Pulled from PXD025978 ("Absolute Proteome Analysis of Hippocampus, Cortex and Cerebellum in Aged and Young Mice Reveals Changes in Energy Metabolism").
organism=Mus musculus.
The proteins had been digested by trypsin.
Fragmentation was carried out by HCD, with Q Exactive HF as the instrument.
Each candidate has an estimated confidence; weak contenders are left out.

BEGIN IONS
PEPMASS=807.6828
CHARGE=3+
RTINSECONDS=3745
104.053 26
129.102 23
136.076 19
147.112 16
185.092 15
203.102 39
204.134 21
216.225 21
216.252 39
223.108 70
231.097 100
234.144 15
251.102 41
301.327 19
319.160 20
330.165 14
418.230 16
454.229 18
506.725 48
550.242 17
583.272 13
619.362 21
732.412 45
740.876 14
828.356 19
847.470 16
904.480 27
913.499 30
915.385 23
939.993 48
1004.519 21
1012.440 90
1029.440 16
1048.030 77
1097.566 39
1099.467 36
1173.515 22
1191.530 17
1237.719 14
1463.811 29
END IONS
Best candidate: SYIGSN[+0.9840]HSSLGSMSPSNMEGYSK (confidence 0.85)
Modified residues: deamidation on N6
Elemental formula: C100H153N27O39S2
Precursor error: +0.2 ppm
Matched intensity: 45%
From protein: Coxsackievirus and adenovirus receptor homolog (Cxadr, P97792)
Species: Mus musculus
Residues whose order the peaks leave open: S1-Y2, G4-S12, N17-M18, G20-Y21
Peak assignments: 104.053: imm(M), 129.102: y1-H2O, 136.076: imm(Y), 147.112: y1, 185.092: internal-SP, 223.108: a2, 234.144: y2, 251.102: b2, 454.229: y4, 506.725: y9²⁺, 550.242: y10²⁺, 583.272: y5, 828.356: y7, 915.385: y8, 1012.440: y9, 1029.440: y20²⁺, 1099.467: y10, 1173.515: b12-H2O, 1191.530: b12